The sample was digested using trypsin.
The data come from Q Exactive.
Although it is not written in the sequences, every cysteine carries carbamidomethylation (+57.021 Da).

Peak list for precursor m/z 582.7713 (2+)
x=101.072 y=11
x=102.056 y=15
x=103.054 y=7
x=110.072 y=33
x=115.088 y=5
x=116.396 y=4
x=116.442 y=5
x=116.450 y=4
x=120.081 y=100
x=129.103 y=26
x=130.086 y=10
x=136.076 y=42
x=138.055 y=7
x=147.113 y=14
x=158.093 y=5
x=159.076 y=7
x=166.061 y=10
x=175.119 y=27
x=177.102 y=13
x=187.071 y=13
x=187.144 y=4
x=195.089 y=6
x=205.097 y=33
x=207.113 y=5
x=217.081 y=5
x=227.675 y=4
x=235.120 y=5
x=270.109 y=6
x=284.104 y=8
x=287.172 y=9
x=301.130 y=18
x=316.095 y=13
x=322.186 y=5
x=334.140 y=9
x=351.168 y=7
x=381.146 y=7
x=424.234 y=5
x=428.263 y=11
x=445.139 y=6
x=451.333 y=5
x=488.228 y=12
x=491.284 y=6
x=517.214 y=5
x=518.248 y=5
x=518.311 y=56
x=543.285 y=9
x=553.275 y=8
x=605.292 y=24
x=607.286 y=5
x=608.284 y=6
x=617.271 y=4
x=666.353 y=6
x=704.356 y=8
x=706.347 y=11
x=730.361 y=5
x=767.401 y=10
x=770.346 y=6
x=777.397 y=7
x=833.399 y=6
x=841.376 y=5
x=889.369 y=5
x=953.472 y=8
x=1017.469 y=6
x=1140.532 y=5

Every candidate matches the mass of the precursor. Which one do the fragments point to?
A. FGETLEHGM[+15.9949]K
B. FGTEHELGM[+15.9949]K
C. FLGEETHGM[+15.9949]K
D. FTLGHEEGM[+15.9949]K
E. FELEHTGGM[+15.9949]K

The peptide is FGETLEHGM[+15.9949]K (A).

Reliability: 99%
Interpreted peaks: 147.113 (y1), 351.168 (y3), 488.228 (y4), 617.271 (y5), 730.361 (y6), 1017.469 (y9), 205.097 (b2), 334.140 (b3), 129.103 (y1-H2O), 130.086 (y1-NH3), 287.172 (y3-CH4SO), 553.275 (y5-CH4SO), 666.353 (y6-CH4SO), 767.401 (y7-CH4SO), 953.472 (y9-CH4SO), 177.102 (a2), 102.056 (imm. E), 110.072 (imm. H), 120.081 (imm. F)